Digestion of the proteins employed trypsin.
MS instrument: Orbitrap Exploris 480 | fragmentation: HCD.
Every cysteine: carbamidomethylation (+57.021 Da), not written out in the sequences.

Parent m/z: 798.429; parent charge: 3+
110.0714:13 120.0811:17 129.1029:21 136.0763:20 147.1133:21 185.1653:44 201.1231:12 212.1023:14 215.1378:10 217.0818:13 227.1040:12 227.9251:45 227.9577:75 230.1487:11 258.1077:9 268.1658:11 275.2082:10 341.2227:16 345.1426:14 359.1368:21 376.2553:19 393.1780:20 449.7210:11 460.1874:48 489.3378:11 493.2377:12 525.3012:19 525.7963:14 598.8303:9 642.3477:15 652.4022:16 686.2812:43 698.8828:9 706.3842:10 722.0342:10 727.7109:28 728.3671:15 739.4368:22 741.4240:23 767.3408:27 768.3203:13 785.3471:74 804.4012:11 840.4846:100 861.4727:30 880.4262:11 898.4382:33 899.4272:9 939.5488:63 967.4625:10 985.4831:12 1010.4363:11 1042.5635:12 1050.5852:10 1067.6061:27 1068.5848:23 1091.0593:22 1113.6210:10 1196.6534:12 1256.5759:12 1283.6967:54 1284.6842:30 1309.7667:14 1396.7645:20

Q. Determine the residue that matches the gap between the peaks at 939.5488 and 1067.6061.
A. Observed 128.0573, residue mass 128.0586, matched to glutamine (Q).

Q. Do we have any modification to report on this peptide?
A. Yes. Modification entry: oxidation on M5.

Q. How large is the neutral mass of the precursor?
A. Evaluating 3 × (m/z − 1.00728) gives 2392.265 Da.

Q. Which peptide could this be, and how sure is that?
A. LVPNM[Oxidation]TPEVISEQVTSYLTKK (confidence 99%)

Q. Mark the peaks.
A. 129.1029 is y1-H2O+, 136.0763 is Y immonium, 147.1133 is y1+, 185.1653 is a2+, 201.1231 is int. IS, 212.1023 is int. PN, 215.1378 is int. LT, 217.0818 is int. SE, 227.1040 is int. PE, 230.1487 is int. TK, 258.1077 is int. EQ, 275.2082 is y2+, 345.1426 is int. SEQ, 359.1368 is int. PNM[Oxidation], 376.2553 is y3+, 460.1874 is int. PNM[Oxidation]T, 489.3378 is y4+, 525.3012 is y9-H2O++, 525.7963 is y9-NH3++, 598.8303 is y10++, 642.3477 is y11++, 652.4022 is y5+, 686.2812 is int. PNM[Oxidation]TPE, 698.8828 is y12++, 727.7109 is y19+++, 739.4368 is y6+, 840.4846 is y7+, 861.4727 is y15++, 880.4262 is b8-H2O+, 898.4382 is b8+, 939.5488 is y8+, 1050.5852 is y9-NH3+, 1067.6061 is y9+, 1091.0593 is y19++, 1196.6534 is y10+, 1283.6967 is y11+, 1396.7645 is y12+